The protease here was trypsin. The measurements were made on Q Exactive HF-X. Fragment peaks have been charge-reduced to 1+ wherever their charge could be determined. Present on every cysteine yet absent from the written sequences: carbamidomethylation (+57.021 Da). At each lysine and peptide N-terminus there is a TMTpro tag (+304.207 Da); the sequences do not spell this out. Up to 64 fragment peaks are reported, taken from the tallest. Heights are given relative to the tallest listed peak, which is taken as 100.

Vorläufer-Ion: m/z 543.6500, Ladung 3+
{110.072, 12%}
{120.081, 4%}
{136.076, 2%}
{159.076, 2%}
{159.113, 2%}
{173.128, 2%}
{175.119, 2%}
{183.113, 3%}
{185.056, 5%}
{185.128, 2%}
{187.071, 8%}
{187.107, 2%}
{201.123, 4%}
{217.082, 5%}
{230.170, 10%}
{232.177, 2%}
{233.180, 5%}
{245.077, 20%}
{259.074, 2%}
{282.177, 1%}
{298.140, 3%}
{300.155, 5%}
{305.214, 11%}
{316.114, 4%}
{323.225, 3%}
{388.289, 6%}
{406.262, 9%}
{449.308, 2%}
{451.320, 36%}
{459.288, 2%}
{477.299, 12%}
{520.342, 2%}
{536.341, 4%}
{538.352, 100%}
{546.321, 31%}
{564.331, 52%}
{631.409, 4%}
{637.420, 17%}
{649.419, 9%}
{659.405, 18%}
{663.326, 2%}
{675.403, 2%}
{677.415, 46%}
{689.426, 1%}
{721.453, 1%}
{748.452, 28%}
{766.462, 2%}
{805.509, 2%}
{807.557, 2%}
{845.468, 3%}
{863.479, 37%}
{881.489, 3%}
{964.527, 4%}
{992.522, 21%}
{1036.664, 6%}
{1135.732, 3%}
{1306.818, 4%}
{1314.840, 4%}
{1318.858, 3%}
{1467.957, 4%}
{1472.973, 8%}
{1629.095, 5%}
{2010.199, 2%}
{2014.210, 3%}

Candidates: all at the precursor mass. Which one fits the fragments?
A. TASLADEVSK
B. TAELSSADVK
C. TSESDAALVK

Choose A, TASLADEVSK.

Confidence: 0.99
Labelled peaks: y2 = 538.352; b3 = 564.331; b4 = 677.415; b6 = 863.479; y1 = 451.320; b3-H2O = 546.321; b5 = 748.452; b7 = 992.522; internal-DE = 245.077; b4-H2O = 659.405; y3 = 637.420; b2 = 477.299; tag ion = 305.214; b1 = 406.262; a4 = 649.419; internal-AD = 187.071; internal-LAD = 300.155; internal-DE-CO = 217.082; internal-SL = 201.123; a3 = 536.341; a7 = 964.527; internal-ADE = 316.114; internal-SL-H2O = 183.113; b6-H2O = 845.468; y5 = 881.489; internal-AS = 159.076; y4 = 766.462; y2-H2O = 520.342; a2 = 449.308; b2-H2O = 459.288; internal-VS = 187.107; internal-LA = 185.128; internal-SL-CO = 173.128; internal-VS-CO = 159.113